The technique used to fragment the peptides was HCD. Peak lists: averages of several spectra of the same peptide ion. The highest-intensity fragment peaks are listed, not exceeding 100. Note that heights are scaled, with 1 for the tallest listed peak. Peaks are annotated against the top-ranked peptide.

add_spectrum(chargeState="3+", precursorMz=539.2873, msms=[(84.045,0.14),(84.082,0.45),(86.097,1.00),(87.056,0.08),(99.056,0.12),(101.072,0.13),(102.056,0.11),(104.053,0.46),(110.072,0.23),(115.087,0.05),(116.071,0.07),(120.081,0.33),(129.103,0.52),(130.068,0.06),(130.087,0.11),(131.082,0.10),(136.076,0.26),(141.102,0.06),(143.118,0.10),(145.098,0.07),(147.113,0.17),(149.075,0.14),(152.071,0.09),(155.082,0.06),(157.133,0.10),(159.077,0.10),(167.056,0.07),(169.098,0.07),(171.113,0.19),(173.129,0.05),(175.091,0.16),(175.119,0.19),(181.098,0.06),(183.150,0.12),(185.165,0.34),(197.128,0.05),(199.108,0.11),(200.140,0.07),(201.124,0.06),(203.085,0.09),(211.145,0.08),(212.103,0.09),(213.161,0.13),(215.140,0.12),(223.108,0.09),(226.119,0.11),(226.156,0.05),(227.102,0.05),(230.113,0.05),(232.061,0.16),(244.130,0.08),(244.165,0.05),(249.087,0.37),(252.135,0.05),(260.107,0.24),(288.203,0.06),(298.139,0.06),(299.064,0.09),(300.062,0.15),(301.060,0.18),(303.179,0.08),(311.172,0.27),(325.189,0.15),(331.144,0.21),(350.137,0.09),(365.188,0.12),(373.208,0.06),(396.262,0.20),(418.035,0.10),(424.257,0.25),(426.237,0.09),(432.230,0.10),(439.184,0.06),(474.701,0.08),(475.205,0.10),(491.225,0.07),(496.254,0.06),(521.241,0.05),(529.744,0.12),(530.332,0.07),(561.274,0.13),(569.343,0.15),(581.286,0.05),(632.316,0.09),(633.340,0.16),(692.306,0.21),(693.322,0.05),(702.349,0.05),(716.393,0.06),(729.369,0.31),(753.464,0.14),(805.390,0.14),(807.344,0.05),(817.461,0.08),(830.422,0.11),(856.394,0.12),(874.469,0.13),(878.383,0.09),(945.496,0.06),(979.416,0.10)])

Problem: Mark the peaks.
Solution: 84.045 E-18 immonium; 84.082 K-17 immonium; 86.097 L/I immonium; 87.056 N immonium; 101.072 Q immonium; 102.056 E immonium; 104.053 M immonium; 175.119 y1; 185.165 a2; 213.161 b2; 303.179 y2; 432.230 y3; 561.274 y4; 569.343 b5; 581.286 y9^2; 692.306 y5; 702.349 y11^2; 805.390 y6

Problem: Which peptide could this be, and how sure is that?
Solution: VLLENNKLMEEQR
ID confidence: 0.99